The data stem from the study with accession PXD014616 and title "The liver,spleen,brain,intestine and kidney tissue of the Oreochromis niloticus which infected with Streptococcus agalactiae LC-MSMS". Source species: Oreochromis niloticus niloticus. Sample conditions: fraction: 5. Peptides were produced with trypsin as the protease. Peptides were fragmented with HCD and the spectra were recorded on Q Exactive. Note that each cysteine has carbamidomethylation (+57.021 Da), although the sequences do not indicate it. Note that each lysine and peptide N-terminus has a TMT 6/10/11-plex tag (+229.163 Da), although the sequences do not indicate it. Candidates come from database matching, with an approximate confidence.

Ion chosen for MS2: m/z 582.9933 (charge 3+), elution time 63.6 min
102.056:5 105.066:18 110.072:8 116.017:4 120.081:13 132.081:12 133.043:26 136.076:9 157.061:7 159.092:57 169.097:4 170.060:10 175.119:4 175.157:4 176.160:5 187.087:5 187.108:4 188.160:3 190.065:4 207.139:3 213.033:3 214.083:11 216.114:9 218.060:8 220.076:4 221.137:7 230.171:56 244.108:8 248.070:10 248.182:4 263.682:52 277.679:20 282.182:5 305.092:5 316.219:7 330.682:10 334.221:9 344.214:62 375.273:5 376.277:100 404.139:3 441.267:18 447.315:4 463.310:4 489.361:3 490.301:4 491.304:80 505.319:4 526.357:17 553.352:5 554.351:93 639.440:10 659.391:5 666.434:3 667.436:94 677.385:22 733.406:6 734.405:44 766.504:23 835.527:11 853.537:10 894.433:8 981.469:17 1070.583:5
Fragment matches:
  376.277 y1 +K
  491.304 y2 +D
  677.385 y3 +W
  734.405 y4 +G
  894.433 y5 +C
  981.469 y6 +S
  344.214 b1 +N
  441.267 b2 +P
  554.351 b3 +I
  667.436 b4 +I
  766.504 b5 +V
  853.537 b6 +S
  1070.583 b8 +CG
  330.682 y3-NH3++
  835.527 b6-H2O
  316.219 a1
  526.357 a3
  639.440 a4
  169.097 int(VS-H2O)
  187.108 int(VS)
  190.065 int(CG-CO)
  216.114 int(GW-CO)
  218.060 int(CG)
  220.076 int(SC-CO)
  244.108 int(GW)
  248.070 int(SC)
  305.092 int(SCG)
  404.139 int(CGW)
  133.043 C(cam) immonium
  159.092 W immonium
  230.171 intact tag
Proposed peptides:
1) NPIIVSCGWDK (0.99)
Error: +2.3 ppm
Intensity explained: 76%
Specificity: one end was not made by the enzyme